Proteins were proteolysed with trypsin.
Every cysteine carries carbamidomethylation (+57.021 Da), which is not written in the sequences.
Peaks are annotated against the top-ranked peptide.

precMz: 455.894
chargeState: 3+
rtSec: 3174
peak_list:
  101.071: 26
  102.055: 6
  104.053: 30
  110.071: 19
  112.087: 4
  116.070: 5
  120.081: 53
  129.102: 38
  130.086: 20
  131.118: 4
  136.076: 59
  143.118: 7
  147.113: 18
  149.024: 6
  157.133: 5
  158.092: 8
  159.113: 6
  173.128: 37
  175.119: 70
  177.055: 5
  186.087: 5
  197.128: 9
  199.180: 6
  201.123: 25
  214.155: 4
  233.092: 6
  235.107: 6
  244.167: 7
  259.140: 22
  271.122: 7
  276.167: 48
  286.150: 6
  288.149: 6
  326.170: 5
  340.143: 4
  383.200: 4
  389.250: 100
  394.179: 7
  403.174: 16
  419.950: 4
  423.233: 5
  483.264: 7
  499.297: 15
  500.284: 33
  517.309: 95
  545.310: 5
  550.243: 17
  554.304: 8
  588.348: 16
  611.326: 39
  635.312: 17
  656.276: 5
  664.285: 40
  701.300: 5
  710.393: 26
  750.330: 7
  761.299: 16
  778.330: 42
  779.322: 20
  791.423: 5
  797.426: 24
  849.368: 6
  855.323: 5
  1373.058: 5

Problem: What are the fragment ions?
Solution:
mz,ion
175.119,y1 +R
276.167,y2 +T
389.250,y3 +I
517.309,y4 +Q
588.348,y5 +A
288.149,b2 +MR
403.174,b3 +D
550.243,b4 +F
664.285,b5 +N
778.330,b6 +N
849.368,b7 +A
158.092,y1-NH3
259.140,y2-NH3
499.297,y4-H2O
500.284,y4-NH3
271.122,b2-NH3
761.299,b6-NH3
750.330,a6
186.087,int(NA)
101.071,imm(Q)
104.053,imm(M)
112.087,imm(R-NH3)
120.081,imm(F)

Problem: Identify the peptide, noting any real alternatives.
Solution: MRDFNNAQITR
Confidence: 99%
Competing matches: none in contention

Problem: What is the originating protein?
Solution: DNA repair protein RecN (recN, O25943, Helicobacter pylori), residues 1 to 11.

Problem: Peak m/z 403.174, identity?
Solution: m/z 403.174 corresponds to b3, i.e. the first 3 residues (MRD), charge 1+.

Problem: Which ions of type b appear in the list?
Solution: b2, b3, b4, b5, b6 and b7.

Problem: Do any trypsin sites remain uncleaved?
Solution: No cut occurred after R2, so the count is 1.